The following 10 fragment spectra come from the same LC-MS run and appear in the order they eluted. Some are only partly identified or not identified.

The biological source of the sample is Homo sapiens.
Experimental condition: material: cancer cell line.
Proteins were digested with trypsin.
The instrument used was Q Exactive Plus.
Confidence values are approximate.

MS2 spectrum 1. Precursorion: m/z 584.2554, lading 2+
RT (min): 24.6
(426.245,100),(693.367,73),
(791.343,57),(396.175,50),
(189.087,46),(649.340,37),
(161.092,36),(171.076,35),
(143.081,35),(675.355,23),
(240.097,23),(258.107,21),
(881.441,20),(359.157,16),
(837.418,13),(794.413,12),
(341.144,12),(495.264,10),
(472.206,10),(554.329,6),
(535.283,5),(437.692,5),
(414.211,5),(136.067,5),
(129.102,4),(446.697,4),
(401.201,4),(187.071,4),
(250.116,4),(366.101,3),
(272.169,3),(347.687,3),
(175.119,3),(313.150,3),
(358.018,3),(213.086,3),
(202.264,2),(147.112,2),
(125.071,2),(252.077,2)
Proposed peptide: STSTPTS[+79.9663]PGPR (confidence 0.98)
Formula: C44H75N14O21P; Monoisotopic mass: 1166.4969 Da; Mass error: -0.5 ppm; Protein match: Ataxin-2-like protein (ATXN2L, Q8WWM7)
Marked peaks: y1 (175.119); y2 (272.169); y4 (426.245); y7 (791.343); y7 2+ (396.175); y8 2+ (446.697); b2 (189.087); y5-H3PO4 (495.264); y7-H3PO4 (693.367); y8-H3PO4 (794.413); y8-H2O 2+ (437.692); y9-H3PO4 (881.441); b2-H2O (171.076); b3-H2O (258.107); b4-H2O (359.157); a2 (161.092)

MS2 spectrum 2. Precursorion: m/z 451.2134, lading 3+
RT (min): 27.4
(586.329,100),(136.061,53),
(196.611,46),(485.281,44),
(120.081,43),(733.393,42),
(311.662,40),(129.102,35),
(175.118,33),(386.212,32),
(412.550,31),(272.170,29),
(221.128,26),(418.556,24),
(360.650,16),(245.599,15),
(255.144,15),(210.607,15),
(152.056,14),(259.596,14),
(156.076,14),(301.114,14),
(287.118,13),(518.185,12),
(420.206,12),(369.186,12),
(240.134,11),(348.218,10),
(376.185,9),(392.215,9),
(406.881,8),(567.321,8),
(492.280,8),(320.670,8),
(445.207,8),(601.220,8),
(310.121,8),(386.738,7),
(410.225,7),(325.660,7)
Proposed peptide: RS[+79.9663]GHTFTVNPR (confidence 0.99)
Formula: C54H87N20O19P; Monoisotopic mass: 1350.6194 Da; Mass error: -0.8 ppm; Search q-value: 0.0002; Protein match: Phostensin (PPP1R18, Q6NYC8)
Marked peaks: y1 (175.118); y2 (272.170); y3 (386.212); y4 (485.281); y5 (586.329); y6 (733.393); b4 (518.185); b4 2+ (259.596); b5 2+ (310.121); y2-NH3 (255.144); y3-NH3 (369.186); b4-H3PO4 (420.206); b4-H3PO4 2+ (210.607); b5-H2O (601.220); b5-H2O 2+ (301.114); p-H3PO4 3+ (418.556); p-H2O 3+ (445.207); imm(F) (120.081)

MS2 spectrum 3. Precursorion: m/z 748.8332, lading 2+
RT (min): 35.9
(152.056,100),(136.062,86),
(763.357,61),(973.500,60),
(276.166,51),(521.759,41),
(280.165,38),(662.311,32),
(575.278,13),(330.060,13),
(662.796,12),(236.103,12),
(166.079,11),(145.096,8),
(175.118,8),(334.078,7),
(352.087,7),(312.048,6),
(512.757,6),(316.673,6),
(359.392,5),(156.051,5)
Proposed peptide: TAPSS[+79.9663]PLTSPSDTR (confidence 0.90) / TAPS[+79.9663]SPLTSPSDTR (confidence 0.05)
Localization is not certain.
Formula: C58H98N17O27P; Monoisotopic mass: 1495.6556 Da; Mass error: -2.5 ppm; Protein match: Testis-expressed protein 2 (TEX2, Q8IWB9)
Marked peaks (top candidate): y1 (175.118); y2 (276.166); y5 (575.278); y6 (662.311); y7 (763.357); y9 (973.500); y12 2+ (662.796); y10-H3PO4 2+ (521.759); a2 (145.096)

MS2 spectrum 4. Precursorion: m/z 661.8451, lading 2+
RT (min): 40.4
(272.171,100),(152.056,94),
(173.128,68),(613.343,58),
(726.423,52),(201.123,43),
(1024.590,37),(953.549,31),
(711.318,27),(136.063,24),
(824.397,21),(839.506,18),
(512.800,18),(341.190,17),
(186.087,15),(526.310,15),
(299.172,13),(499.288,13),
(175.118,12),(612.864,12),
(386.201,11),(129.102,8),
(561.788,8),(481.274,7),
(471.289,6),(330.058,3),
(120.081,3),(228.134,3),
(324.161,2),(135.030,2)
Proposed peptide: TVANLLSGKS[+79.9663]PR (confidence 0.99)
Formula: C53H96N17O20P; Monoisotopic mass: 1321.6755 Da; Mass error: +0.1 ppm; Protein match: Treacle protein (TCOF1, Q13428)
Marked peaks: y1 (175.118); y2 (272.171); y6 (711.318); y7 (824.397); y10 2+ (561.788); b2 (201.123); b4 (386.201); b5 (499.288); y3-H3PO4 (341.190); y5-H3PO4 (526.310); y6-H3PO4 (613.343); y7-H3PO4 (726.423); y8-H3PO4 (839.506); y10-H3PO4 (1024.590); y10-H3PO4 2+ (512.800); b5-H2O (481.274); b10-H3PO4 (953.549); a2 (173.128); a5 (471.289); p-H3PO4 2+ (612.864); internal-AN (186.087); internal-NL (228.134); internal-ANL (299.172)

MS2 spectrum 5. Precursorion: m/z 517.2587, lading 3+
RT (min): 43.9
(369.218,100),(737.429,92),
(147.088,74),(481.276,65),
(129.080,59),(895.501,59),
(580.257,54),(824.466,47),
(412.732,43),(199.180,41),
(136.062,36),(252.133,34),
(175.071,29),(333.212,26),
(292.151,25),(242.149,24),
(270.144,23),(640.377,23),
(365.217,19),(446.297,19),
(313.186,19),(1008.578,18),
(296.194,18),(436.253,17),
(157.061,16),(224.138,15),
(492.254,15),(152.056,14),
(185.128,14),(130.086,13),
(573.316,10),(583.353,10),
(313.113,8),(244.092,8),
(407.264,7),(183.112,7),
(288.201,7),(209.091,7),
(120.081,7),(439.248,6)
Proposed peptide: SSS[+79.9663]SLLASPGHISVK (confidence 0.40) / SS[+79.9663]SSLLASPGHISVK (confidence 0.20) / S[+79.9663]SSSLLASPGHISVK (confidence 0.20) / SSSS[+79.9663]LLASPGHISVK (confidence 0.20)
Localization is not certain.
Protein match: Extended synaptotagmin-2 (ESYT2, A0FGR8)
Marked peaks (top candidate): y3 (333.212); y4 (446.297); y5 (583.353); y6 (640.377); y7 (737.429); y7 2+ (369.218); y8 (824.466); y8 2+ (412.732); y9 (895.501); y10 (1008.578); b2 (175.071); y1-NH3 (130.086); y9-H2O 2+ (439.248); b2-H2O (157.061); b3-H3PO4 (244.092); internal-LA (185.128); internal-PGHIS (492.254)

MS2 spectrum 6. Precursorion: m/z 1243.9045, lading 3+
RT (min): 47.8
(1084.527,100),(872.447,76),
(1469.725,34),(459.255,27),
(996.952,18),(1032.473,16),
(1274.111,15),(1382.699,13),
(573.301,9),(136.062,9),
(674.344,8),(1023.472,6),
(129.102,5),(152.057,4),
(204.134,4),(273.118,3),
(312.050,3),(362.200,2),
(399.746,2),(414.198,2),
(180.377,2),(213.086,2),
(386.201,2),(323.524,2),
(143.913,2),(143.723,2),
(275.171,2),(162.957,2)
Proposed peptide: KYTLENKEEGSLS[+79.9663]DTEADAVSGQLPDPTTNPSAGK (confidence 0.30) / KYTLENKEEGS[+79.9663]LSDTEADAVSGQLPDPTTNPSAGK (confidence 0.25) / KYT[+79.9663]LENKEEGSLSDTEADAVSGQLPDPTTNPSAGK (confidence 0.20) / KYTLENKEEGSLSDT[+79.9663]EADAVSGQLPDPTTNPSAGK (confidence 0.15)
Localization is not certain.
Protein match: Leucine-rich repeat-containing protein 47 (LRRC47, Q8N1G4)
Marked peaks (top candidate): y2 (204.134); y3 (275.171); y4 (362.200); y5 (459.255); y6 (573.301); y7 (674.344); y9 (872.447); y11 (1084.527); y14 (1382.699); y15 (1469.725); y1-H2O (129.102); b18-H3PO4 2+ (996.952); b19-H3PO4 2+ (1032.473); internal-PD (213.086); internal-SGQ (273.118); internal-SGQL (386.201); internal-PTTN (414.198)

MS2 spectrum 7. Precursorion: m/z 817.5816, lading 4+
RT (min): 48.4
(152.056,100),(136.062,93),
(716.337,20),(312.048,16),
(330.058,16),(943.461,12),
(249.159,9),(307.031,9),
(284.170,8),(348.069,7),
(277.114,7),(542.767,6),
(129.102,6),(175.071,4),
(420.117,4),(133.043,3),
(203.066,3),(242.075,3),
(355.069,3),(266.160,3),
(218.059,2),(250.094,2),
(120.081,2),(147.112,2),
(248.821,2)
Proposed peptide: DSGC[+57.0215]YIS[+79.9663]SGNSDNGKEDLESENLSDMVHK (confidence 0.15) / DSGC[+57.0215]YISSGNS[+79.9663]DNGKEDLESENLSDMVHK (confidence 0.15) / DSGC[+57.0215]YISS[+79.9663]GNSDNGKEDLESENLSDMVHK (confidence 0.10) / DSGC[+57.0215]YISSGNSDNGKEDLES[+79.9663]ENLSDMVHK (confidence 0.10)
Localization is not certain.
Marked peaks (top candidate): y1 (147.112); y2 (284.170); y6 (716.337); y8 (943.461); b2 (203.066); b4 (420.117); y1-H2O (129.102); y2-H2O (266.160); b3-H2O (242.075); a2 (175.071); imm(C(cam)) (133.043)

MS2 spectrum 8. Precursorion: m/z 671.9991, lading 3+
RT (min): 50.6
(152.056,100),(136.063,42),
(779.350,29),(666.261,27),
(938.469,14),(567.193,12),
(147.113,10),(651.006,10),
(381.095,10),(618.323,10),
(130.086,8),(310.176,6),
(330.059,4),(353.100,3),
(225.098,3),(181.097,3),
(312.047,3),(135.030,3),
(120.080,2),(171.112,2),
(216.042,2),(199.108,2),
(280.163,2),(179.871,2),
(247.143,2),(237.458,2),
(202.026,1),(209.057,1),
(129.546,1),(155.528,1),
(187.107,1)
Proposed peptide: HY[+79.9663]SVVLPTVSHSGFLYK (confidence 0.90)
Formula: C92H137N22O27P; Monoisotopic mass: 2012.9761 Da; Mass error: -0.3 ppm; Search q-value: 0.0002; Protein match: Arf-GAP with Rho-GAP domain, ANK repeat and PH domain-containing protein 1 (ARAP1, Q96P48)
Marked peaks: y1 (147.113); y2 (310.176); y8 (938.469); y11 2+ (618.323); b2 (381.095); b4 (567.193); b5 (666.261); b6 (779.350); y1-NH3 (130.086); a2 (353.100); internal-PT-CO (171.112); internal-PT-H2O (181.097); internal-SV (187.107); internal-PT (199.108); internal-SH (225.098); imm(F) (120.080); imm(Y(ph)) (216.042)

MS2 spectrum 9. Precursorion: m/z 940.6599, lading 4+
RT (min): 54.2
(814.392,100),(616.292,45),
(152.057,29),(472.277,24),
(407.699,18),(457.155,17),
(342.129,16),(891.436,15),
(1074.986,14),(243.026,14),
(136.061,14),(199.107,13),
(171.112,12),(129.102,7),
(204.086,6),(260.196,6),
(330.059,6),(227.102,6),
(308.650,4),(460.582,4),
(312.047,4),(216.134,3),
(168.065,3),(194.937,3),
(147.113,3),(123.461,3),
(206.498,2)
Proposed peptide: SKPS[+79.9663]S[+79.9663]PVVSEKEFNLDDNIPEDDSGVPTPEDAGK (confidence 0.20) / SKPSS[+79.9663]PVVS[+79.9663]EKEFNLDDNIPEDDSGVPTPEDAGK (confidence 0.20) / SKPS[+79.9663]SPVVS[+79.9663]EKEFNLDDNIPEDDSGVPTPEDAGK (confidence 0.05) / SKPSS[+79.9663]PVVSEKEFNLDDNIPEDDS[+79.9663]GVPTPEDAGK (confidence 0.05)
Localization is not certain.
Marked peaks (top candidate): y1 (147.113); y6 (616.292); y6 2+ (308.650); y8 (814.392); y8 2+ (407.699); b2 (216.134); y1-H2O (129.102); b2-NH3 (199.107); b19-H3PO4 2+ (1074.986); internal-PE (227.102); internal-PED (342.129); internal-PEDD (457.155)

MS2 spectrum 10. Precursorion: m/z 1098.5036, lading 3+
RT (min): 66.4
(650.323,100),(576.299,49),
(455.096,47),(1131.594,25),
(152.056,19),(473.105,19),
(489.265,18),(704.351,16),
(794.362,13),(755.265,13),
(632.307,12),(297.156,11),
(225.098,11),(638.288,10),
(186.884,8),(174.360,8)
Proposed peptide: HSVTAAT[+79.9663]PPPS[+79.9663]PTSGESGDLLSNLLQSPSSAK (confidence 0.25) / HSVTAAT[+79.9663]PPPSPTSGES[+79.9663]GDLLSNLLQSPSSAK (confidence 0.05) / HSVTAAT[+79.9663]PPPSPTS[+79.9663]GESGDLLSNLLQSPSSAK (confidence 0.05) / HSVT[+79.9663]AATPPPS[+79.9663]PTSGESGDLLSNLLQSPSSAK (confidence 0.05)
Localization is not certain.
Marked peaks (top candidate): y5 (489.265); y6 (576.299); y7 (704.351); y11 (1131.594); b2 (225.098); b7-H3PO4 (650.323)